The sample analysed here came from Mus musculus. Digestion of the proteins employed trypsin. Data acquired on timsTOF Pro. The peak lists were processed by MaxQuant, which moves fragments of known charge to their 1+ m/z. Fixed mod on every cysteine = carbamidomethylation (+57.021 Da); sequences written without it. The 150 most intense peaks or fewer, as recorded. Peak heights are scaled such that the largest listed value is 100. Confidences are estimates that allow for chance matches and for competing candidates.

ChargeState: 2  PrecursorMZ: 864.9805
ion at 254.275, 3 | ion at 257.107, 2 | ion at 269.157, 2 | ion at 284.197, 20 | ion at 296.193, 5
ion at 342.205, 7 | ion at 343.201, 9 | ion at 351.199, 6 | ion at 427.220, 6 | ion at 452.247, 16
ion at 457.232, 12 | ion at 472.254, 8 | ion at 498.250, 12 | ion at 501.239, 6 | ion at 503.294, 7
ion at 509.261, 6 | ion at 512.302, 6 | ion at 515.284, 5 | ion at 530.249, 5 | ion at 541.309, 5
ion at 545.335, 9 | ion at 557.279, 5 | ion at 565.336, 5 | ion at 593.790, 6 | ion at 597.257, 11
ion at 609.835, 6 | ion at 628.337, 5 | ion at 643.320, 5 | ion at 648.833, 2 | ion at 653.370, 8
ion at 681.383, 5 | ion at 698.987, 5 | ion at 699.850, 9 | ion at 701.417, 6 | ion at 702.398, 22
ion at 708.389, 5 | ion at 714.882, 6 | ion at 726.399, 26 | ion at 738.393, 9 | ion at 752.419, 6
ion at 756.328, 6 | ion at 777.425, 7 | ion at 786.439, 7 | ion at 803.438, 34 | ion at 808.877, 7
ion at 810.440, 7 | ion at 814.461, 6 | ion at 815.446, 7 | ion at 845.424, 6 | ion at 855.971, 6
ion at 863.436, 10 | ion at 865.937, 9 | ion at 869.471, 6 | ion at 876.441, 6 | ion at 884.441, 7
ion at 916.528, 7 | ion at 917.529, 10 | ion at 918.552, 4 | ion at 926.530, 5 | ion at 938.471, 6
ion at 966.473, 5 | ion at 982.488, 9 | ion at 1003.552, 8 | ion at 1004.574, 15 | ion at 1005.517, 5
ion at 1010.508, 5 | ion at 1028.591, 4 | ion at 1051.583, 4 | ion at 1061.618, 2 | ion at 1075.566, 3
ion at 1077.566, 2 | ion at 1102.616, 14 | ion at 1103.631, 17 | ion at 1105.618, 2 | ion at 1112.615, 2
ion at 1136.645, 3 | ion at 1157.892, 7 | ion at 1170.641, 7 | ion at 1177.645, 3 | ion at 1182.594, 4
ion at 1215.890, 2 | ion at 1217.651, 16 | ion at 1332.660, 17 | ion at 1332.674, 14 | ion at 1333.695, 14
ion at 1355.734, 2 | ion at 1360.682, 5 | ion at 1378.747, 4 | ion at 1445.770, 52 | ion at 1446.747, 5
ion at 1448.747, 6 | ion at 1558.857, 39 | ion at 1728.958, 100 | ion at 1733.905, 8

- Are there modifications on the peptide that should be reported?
  No, nothing to report.

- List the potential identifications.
  GLILDDVSLTHLTFGK
Estimated confidence: very strong

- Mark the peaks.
  b3 (284.197), y3 (351.199), y4 (452.247), b5 (512.302), y5 (565.336), y6 (702.398), b7-H2O (708.389), y13-NH3^2 (714.882), b7 (726.399), y7 (803.438), prec-H2O^2 (855.971), y8 (916.528), b9 (926.530), y9 (1003.552), y10 (1102.616), y11 (1217.651), y12 (1332.674), b13 (1378.747), y13 (1445.770), y14 (1558.857)

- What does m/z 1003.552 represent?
  The peak at m/z 1003.552 belongs to y9, i.e. the last 9 residues (SLTHLTFGK), charge 1+.

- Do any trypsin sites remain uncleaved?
  There are none.

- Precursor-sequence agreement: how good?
  The theoretical value, m/z 864.9802, yields a relative error of +0.4 ppm.